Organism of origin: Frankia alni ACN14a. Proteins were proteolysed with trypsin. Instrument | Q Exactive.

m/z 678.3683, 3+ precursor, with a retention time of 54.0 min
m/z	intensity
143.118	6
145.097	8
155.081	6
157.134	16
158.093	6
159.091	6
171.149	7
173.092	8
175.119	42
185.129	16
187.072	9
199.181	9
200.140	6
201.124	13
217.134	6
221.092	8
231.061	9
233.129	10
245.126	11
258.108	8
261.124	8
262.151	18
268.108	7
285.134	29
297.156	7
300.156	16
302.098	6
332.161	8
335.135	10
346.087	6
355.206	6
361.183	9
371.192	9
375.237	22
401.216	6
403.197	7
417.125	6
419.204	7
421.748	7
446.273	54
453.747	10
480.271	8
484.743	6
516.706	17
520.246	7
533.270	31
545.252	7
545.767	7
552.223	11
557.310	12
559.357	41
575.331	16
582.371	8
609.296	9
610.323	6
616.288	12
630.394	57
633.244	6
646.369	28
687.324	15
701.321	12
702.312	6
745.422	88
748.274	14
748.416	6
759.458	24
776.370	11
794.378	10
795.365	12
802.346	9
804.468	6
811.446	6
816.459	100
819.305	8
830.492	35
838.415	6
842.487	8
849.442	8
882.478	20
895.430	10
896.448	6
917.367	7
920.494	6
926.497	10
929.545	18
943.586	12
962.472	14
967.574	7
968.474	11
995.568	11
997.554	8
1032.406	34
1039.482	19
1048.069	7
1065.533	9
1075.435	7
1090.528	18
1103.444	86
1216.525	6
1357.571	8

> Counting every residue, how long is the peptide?
Residue count: 20.

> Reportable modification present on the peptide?
No reportable modification.

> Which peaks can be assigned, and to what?
y1-NH3 158.093
immonium W 159.091
y1 175.119
a2 201.124
b3 300.156
b4 371.192
b12^2 545.767
y4 575.331
y5 646.369
y6 759.458
b9-H2O 776.370
b9 794.378
y7 830.492
b11 962.472
b12 1090.528

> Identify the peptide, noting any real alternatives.
1. EVAAAHGASPAQIALAWTIR	99%
Probable co-eluting peptide: FHPYAADDDALADALALSR/3 at m/z 678.00, with y2 262.151, b2 285.134, y3 375.237, y4 446.273, b4 545.252, y5 559.357, b5 616.288, y6 630.394, b6 687.324, y7 745.422, y8 816.459, y9 929.545, b9 1032.406, b10 1103.444, b11 1216.525